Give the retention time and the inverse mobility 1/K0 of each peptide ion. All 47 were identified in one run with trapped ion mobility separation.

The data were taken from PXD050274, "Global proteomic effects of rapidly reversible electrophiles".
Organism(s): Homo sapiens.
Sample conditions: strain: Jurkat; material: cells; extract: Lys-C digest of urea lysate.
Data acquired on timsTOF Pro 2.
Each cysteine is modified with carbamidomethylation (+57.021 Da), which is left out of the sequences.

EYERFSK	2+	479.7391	15.7	0.842
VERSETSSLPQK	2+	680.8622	15.3	0.955
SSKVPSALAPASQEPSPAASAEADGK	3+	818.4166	24.4	0.948
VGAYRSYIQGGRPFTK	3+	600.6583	24.3	0.874
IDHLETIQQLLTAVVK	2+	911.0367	49.0	1.178
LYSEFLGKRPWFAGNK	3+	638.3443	33.8	0.907
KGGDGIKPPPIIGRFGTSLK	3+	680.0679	31.3	1.000
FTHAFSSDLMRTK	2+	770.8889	25.4	1.088
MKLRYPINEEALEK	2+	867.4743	27.5	1.102
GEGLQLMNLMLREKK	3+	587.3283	35.7	0.867
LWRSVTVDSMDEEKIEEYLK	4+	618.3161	37.6	0.907
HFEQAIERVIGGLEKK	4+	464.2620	35.8	0.751
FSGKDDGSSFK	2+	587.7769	16.6	0.903
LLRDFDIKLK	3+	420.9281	30.0	0.759
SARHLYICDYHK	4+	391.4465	18.3	0.718
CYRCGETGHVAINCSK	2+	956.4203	16.7	1.086
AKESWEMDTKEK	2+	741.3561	17.7	1.029
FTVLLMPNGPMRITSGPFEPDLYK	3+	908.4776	46.4	1.008
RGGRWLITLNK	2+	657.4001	26.9	0.980
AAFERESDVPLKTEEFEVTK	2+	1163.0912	29.3	1.256
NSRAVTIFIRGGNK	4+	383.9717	23.1	0.722
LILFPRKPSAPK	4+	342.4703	25.6	0.723
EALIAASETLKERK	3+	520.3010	23.4	0.818
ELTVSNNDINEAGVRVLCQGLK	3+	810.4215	35.9	1.054
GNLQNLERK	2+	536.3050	17.0	0.869
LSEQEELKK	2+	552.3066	15.8	0.891
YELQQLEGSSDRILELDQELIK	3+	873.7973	43.8	1.005
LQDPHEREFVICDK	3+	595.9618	23.9	0.838
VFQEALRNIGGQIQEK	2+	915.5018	30.9	1.159
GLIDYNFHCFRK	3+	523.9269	30.2	0.784
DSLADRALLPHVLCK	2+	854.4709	32.9	1.087
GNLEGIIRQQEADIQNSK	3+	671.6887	33.1	0.868
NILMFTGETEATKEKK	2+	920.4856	27.7	1.171
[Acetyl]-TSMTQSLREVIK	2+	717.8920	36.0	1.049
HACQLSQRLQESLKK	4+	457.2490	21.5	0.728
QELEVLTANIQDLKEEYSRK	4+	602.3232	37.5	0.880
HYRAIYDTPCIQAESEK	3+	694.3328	24.3	0.908
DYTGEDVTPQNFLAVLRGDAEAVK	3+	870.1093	47.9	1.090
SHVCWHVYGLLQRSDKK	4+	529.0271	25.9	0.834
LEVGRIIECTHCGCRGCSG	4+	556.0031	25.3	0.848
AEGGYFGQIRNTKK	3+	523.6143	20.3	0.781
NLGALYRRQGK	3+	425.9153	18.1	0.712
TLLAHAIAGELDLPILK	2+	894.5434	45.2	1.151
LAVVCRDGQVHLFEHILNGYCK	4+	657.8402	35.6	0.913
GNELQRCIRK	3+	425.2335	15.0	0.708
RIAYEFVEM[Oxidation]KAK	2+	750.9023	23.0	1.063
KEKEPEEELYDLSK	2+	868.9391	26.1	1.073